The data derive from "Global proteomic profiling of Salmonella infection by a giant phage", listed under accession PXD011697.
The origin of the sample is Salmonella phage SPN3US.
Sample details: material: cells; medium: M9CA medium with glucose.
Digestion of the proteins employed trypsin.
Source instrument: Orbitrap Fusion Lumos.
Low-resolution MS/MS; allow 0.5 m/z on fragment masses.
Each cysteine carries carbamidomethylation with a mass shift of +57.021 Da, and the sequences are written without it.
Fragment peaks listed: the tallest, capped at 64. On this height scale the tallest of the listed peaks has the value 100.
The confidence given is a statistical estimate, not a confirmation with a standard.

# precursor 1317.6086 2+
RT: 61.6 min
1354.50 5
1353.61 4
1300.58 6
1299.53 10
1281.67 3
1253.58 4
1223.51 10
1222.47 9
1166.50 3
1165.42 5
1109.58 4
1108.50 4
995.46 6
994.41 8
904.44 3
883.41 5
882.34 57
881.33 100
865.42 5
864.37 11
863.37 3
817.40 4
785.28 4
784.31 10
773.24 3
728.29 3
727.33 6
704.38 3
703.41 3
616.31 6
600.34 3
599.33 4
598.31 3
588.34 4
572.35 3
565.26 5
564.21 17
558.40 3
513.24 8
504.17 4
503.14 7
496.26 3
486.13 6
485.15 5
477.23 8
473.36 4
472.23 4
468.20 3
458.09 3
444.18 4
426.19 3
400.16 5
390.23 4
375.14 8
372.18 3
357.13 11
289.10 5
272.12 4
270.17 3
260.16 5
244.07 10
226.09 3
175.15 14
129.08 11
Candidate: MKDQLSNSQTFMGGNIPGYSSTNR isolated at M+1 - good
Modified residues: none
Monoisotopic mass: 2632.2010 Da
Explained intensity: 73%
Residues whose order the peaks leave open: M1-K2, Q9-F11
Peaks accounted for: 175.15 y1; 260.16 b2; 272.12 y2-NH3; 289.10 y2; 357.13 b3-H2O; 372.18 y3-H2O; 375.14 b3; 390.23 y3; 477.23 y4; 485.15 b4-H2O; 486.13 b4-NH3; 503.14 b4; 564.21 y5; 565.26 y5 M+1; 588.34 a5; 598.31 b5-H2O; 599.33 b5-NH3; 616.31 b5; 703.41 b6; 727.33 y6; 728.29 y6 M+1; 784.31 y7; 785.28 y7 M+1; 817.40 b7; 863.37 y8-H2O; 864.37 y8-NH3; 881.33 y8; 882.34 y8 M+1; 904.44 b8; 994.41 y9; 995.46 y9 M+1; 1108.50 y10; 1165.42 y11; 1166.50 y11 M+1; 1222.47 y12; 1353.61 y13